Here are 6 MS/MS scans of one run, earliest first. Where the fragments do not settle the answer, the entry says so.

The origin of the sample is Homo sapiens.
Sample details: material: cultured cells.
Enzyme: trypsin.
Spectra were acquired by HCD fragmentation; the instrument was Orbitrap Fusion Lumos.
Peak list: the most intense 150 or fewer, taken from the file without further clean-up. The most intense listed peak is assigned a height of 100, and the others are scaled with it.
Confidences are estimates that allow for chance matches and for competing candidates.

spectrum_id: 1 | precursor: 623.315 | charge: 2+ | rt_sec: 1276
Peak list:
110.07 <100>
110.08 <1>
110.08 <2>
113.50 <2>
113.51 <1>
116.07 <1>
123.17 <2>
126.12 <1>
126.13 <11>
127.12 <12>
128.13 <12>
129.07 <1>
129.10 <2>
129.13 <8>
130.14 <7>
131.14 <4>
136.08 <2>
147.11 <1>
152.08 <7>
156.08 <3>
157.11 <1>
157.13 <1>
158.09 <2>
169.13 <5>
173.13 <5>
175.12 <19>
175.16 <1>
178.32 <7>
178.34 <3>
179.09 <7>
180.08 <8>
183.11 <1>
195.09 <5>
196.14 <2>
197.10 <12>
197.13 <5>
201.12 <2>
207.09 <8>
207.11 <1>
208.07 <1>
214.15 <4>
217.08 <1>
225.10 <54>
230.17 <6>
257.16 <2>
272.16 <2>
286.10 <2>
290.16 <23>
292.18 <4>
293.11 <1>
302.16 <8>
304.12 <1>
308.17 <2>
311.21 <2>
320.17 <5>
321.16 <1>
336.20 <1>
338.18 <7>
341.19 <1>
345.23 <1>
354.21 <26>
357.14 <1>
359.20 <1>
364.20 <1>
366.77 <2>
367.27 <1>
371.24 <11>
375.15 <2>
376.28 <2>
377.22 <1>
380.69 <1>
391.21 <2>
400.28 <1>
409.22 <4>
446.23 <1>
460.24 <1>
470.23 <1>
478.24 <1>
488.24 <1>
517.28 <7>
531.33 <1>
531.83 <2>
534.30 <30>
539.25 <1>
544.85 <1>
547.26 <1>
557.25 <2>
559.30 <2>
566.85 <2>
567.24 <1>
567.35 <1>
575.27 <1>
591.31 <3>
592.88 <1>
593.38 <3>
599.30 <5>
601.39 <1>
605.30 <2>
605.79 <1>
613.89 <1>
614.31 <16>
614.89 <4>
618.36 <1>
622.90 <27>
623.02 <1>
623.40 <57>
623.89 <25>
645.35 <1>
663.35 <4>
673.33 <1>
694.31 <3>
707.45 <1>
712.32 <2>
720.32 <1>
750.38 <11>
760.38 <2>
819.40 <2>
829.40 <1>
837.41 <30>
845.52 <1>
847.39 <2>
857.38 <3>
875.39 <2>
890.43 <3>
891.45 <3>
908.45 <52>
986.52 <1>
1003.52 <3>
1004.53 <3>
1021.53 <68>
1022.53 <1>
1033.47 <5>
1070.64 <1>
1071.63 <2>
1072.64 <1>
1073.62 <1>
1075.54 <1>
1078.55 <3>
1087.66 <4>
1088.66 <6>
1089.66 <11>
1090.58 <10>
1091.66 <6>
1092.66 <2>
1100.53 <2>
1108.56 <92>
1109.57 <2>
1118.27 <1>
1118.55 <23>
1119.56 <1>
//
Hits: unassigned

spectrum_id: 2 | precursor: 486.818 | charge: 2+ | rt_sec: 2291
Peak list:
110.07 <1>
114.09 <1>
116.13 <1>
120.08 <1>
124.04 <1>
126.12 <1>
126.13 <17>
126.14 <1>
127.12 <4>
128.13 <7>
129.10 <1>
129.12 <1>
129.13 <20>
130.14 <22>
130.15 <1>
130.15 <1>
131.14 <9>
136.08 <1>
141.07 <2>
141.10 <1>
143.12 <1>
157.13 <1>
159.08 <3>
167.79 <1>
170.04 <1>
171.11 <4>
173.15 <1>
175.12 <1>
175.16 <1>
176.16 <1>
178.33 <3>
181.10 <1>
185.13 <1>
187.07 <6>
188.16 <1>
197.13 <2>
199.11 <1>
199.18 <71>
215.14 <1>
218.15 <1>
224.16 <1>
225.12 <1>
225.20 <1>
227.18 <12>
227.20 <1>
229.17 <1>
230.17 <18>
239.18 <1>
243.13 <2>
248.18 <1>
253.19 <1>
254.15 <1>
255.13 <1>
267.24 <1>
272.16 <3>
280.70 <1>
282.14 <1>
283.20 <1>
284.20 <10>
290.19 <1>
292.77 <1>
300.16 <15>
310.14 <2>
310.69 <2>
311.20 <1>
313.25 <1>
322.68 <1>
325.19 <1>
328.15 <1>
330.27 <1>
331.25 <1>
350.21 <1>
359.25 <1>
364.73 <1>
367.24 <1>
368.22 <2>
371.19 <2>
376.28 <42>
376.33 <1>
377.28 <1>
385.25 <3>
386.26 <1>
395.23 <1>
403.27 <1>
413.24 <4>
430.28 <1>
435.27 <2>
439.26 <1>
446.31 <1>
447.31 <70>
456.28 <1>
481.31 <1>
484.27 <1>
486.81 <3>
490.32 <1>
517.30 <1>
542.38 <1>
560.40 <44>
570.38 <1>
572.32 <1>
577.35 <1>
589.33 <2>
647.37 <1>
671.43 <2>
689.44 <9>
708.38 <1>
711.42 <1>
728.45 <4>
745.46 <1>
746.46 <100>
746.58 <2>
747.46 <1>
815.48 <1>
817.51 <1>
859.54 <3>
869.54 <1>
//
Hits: none found

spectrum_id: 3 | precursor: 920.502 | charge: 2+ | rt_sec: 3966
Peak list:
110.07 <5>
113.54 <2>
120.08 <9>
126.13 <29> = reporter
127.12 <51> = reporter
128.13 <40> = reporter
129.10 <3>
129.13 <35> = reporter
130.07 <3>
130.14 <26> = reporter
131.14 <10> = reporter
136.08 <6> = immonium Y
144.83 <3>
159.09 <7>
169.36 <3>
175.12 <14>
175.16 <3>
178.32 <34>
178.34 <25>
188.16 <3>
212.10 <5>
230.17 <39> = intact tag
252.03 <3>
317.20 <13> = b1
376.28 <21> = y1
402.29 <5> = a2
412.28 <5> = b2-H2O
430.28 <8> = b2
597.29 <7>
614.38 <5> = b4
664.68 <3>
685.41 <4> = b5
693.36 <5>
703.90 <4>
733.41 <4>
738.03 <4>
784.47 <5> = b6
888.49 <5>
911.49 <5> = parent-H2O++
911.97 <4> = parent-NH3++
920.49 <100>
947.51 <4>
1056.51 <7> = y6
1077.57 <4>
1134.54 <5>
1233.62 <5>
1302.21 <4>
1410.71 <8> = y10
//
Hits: {"[TMT6plex]-SLPSAVYC[Carbamidomethyl]IEDK[TMT6plex]": 0.70}

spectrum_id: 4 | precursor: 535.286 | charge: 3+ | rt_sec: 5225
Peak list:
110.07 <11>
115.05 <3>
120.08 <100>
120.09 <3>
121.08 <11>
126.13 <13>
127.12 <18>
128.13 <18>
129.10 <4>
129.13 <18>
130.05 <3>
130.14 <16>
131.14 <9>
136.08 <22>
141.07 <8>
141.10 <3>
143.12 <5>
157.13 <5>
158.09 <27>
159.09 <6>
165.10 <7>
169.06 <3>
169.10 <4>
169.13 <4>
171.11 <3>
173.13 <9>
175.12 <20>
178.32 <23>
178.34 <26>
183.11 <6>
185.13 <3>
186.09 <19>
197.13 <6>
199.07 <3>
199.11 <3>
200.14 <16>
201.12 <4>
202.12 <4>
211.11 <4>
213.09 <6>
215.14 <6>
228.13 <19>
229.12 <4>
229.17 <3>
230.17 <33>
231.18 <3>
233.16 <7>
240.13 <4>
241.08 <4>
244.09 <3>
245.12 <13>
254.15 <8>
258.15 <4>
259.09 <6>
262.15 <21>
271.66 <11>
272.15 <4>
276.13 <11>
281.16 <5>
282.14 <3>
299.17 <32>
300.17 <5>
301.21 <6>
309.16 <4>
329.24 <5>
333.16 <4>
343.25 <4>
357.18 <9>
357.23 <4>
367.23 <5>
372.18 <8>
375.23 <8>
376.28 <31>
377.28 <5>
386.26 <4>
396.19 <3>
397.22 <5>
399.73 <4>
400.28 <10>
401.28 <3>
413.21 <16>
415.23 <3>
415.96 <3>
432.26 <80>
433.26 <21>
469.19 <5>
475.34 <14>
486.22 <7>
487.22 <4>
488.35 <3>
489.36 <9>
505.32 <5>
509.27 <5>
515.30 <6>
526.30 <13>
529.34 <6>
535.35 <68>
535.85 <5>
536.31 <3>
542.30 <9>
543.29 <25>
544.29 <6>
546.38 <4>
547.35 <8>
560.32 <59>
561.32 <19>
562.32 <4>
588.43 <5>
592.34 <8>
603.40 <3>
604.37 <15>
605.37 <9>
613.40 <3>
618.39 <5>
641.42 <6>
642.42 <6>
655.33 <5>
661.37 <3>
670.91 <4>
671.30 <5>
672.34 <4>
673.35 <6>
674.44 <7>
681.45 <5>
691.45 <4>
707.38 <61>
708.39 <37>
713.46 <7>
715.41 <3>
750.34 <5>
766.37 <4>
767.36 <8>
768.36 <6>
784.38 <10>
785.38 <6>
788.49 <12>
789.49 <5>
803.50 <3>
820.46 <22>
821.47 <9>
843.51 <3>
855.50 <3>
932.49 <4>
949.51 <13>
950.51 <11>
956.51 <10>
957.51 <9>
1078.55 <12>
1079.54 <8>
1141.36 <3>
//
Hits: no confident match

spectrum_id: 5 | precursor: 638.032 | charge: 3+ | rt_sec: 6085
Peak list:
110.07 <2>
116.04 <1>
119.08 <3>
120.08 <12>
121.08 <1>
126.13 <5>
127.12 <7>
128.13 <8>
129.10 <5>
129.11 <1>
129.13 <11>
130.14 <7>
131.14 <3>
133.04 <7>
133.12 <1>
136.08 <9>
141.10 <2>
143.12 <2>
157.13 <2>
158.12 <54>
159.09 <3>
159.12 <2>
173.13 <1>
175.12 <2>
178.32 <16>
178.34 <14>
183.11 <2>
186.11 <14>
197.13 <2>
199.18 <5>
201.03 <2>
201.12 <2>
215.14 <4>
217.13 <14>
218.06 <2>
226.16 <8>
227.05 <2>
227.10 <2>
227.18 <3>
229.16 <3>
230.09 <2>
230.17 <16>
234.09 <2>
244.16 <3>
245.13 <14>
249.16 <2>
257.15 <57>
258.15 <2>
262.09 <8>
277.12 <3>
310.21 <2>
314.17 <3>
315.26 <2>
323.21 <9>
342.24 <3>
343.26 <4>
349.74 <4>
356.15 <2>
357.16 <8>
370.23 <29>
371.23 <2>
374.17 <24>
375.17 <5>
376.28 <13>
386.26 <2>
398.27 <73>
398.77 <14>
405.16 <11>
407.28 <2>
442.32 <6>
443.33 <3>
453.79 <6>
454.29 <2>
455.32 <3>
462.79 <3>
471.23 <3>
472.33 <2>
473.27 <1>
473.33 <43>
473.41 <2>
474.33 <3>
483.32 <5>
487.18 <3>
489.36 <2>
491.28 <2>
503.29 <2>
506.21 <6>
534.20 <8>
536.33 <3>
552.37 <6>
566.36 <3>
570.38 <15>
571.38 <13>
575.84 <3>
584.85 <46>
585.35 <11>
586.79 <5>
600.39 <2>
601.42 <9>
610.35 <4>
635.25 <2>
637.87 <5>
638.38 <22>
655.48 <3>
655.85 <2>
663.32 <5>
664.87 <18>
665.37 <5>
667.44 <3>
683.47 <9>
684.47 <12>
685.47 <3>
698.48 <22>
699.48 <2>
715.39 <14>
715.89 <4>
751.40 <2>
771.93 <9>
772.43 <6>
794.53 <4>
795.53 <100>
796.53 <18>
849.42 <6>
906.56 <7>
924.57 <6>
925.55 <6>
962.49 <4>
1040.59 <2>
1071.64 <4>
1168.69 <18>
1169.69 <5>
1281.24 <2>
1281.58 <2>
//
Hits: unknown

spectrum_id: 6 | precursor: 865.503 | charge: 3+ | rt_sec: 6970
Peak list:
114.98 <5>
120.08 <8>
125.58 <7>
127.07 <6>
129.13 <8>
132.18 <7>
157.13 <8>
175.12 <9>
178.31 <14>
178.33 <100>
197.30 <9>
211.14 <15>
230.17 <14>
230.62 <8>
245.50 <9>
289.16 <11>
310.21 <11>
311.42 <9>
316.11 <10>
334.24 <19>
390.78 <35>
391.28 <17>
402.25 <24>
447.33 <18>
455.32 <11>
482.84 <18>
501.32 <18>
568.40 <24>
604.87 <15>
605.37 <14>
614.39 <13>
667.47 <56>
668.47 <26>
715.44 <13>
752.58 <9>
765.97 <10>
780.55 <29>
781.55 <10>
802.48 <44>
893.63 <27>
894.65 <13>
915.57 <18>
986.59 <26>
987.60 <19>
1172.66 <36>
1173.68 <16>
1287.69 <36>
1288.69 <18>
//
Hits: unknown